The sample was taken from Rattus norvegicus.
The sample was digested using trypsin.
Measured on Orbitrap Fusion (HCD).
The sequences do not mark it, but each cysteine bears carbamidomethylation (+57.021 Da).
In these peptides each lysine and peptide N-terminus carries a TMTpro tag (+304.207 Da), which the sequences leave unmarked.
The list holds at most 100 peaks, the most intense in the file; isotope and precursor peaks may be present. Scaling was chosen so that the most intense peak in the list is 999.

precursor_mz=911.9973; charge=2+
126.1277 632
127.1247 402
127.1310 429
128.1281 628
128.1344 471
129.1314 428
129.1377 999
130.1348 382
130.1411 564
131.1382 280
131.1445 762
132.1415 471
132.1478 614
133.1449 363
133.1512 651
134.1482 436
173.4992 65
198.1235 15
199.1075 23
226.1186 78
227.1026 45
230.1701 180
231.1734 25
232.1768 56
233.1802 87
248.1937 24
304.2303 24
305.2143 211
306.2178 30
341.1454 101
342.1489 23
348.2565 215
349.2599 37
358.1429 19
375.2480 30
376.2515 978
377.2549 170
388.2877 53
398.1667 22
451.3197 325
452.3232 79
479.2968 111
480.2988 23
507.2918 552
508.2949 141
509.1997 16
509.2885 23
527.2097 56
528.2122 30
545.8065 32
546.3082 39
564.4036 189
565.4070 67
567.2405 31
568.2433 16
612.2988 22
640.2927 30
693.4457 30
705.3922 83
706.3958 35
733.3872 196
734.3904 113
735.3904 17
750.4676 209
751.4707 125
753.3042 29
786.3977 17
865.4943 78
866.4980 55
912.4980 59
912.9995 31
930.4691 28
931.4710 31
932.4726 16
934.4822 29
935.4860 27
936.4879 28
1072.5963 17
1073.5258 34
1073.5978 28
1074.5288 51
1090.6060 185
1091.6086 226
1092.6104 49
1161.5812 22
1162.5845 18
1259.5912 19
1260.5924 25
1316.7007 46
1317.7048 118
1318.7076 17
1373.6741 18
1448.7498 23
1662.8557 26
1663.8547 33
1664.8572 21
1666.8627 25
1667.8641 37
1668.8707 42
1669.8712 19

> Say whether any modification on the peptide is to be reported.
No, nothing to report.

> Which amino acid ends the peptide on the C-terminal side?
Residue: lysine (K).

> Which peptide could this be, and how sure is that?
- AMPEPQDGELK (firm, 99%)

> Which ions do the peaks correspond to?
y1+	451.3197
y2+	564.4036
y3+	693.4457
y4+	750.4676
y5+	865.4943
y7+	1090.6060
y7++	545.8065
y9+	1316.7007
b1+	376.2515
b2+	507.2918
b4+	733.3872
b7+	1073.5258
b9+	1259.5912
y7-H2O+	1072.5963
a1+	348.2565
a2+	479.2968
a4+	705.3922
PQ-CO internal	198.1235
PE-CO internal	199.1075
PQ internal	226.1186
PE internal	227.1026
PQD internal	341.1454
MPE internal	358.1429
PQDG internal	398.1667
PQDGE internal	527.2097
PEPQD internal	567.2405
PQDGEL internal	640.2927
whole tag	305.2143
reporter ion	126.1277
reporter ion	127.1247
reporter ion	127.1310
reporter ion	128.1281
reporter ion	128.1344
reporter ion	129.1314
reporter ion	129.1377
reporter ion	130.1348
reporter ion	130.1411
reporter ion	131.1382
reporter ion	131.1445
reporter ion	132.1415
reporter ion	132.1478
reporter ion	133.1449
reporter ion	133.1512
reporter ion	134.1482
whole tag isotope	306.2178
PQD internal isotope	342.1489
a1+ isotope	349.2599
b1+ isotope	377.2549
y1+ isotope	452.3232
a2+ isotope	480.2988
b2+ isotope	508.2949
PQDGE internal isotope	528.2122
y7++ isotope	546.3082
y2+ isotope	565.4070
PEPQD internal isotope	568.2433
a4+ isotope	706.3958
b4+ isotope	734.3904
b4+ 2nd isotope	735.3904
y4+ isotope	751.4707
y5+ isotope	866.4980
y7+ isotope	1091.6086
y7+ 2nd isotope	1092.6104
b9+ isotope	1260.5924

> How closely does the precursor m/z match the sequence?
That is an error of +0.5 ppm, since the calculated m/z is 911.9969.